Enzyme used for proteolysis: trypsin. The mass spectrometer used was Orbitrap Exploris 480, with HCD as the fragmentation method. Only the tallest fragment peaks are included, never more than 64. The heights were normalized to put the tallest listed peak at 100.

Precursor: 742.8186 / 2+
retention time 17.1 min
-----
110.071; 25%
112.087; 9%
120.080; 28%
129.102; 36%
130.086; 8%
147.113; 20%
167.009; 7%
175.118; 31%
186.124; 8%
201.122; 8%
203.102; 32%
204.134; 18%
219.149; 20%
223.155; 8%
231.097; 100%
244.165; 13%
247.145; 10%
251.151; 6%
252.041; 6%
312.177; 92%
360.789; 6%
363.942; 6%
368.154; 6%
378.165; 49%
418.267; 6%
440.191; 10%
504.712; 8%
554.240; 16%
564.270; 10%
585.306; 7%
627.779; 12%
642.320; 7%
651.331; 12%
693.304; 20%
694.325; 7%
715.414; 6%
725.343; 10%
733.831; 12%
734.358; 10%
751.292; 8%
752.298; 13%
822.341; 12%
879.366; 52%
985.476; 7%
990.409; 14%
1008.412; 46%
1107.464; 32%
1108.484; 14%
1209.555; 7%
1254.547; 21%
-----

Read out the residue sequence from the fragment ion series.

For precursor m/z 742.8186 and charge 2+: neutral mass 1483.623 Da.

Starting from water plus a proton (19.018), the y series reads from the C-terminus:
y1 175.118: +156.100 = R
y2 312.177: +137.059 = H
y4 564.270: +252.093 = a gap consistent with D + H
y5 693.304: +129.034 = E
y6 822.341: +129.037 = E
y7 879.366: +57.025 = G
y8 1008.412: +129.046 = E
y9 1107.464: +99.052 = V
y10 1254.547: +147.083 = F
Delta mass, final y ion to intact peptide (MH+): 230.08 = a gap consistent with E + T

The b series is read from the N-terminus and starts from a proton (1.007):
b2 231.097: +230.090 = a gap consistent with E + T, or M + V
b3 378.165: +147.068 = F

Reading, N- to C-terminus: [gap 230.090]FVEGEE[gap 252.093]HR (unresolved stretches are given as masses).

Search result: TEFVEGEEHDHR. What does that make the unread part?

230.090 = TE (calculated 230.090)
252.093 = HD (calculated 252.086)
The whole peptide comes to 1483.633 Da, against 1483.623 measured.

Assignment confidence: 99%
Peak annotations:
  110.071 Imm-H
  112.087 Imm-R-17
  120.080 Imm-F
  175.118 y1
  203.102 a2
  219.149 internal FV-28
  231.097 b2
  247.145 internal FV
  312.177 y2
  378.165 b3
  440.191 y7(2+)
  504.712 y8(2+)
  554.240 y9(2+)
  564.270 y4
  627.779 y10(2+)
  693.304 y5
  822.341 y6
  879.366 y7
  990.409 y8-18
  1008.412 y8
  1107.464 y9
  1254.547 y10